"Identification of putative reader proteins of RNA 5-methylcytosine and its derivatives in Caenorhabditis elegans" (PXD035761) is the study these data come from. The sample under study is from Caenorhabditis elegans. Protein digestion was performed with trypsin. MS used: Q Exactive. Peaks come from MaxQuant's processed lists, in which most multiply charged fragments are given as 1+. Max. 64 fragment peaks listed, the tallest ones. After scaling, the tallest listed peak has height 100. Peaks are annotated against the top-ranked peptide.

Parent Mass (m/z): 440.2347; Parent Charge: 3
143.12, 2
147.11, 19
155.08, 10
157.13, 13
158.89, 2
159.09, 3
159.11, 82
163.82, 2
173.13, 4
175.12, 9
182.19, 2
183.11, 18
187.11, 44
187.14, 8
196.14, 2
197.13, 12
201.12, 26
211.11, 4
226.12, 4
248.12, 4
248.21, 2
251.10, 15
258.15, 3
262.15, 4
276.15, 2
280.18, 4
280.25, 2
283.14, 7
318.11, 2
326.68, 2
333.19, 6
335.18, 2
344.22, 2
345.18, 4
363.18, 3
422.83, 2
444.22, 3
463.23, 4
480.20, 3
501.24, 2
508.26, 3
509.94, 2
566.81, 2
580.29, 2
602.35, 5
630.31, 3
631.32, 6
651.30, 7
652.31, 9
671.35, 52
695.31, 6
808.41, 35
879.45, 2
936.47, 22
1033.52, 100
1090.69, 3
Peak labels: 1033.52 -> y9+; 159.11 -> a2+; 671.35 -> y5+; 187.11 -> b2+; 808.41 -> y6+; 936.47 -> y8+; 197.13 -> VP internal; 155.08 -> PG internal; 175.12 -> y1+; 226.12 -> PGA internal; 345.18 -> y9+++; 363.18 -> PGAH internal; 879.45 -> y7+; 501.24 -> y3+
Possible identities:
1) SVVPGAHGLYYR [0.99]
Chemical formula: C61H91N17O16 | Calculated mass: 1317.6830 Da | Error: -0.5 ppm | Share of listed intensity explained: 63% | Bond coverage: 8 of 11 | Source protein: AMPK1_CBM domain-containing protein (CELE_F46H5.7, H2L049) | Location: 38-49 | Precursor neutral mass: 1317.682 Da | Cleavage: one end was not made by the enzyme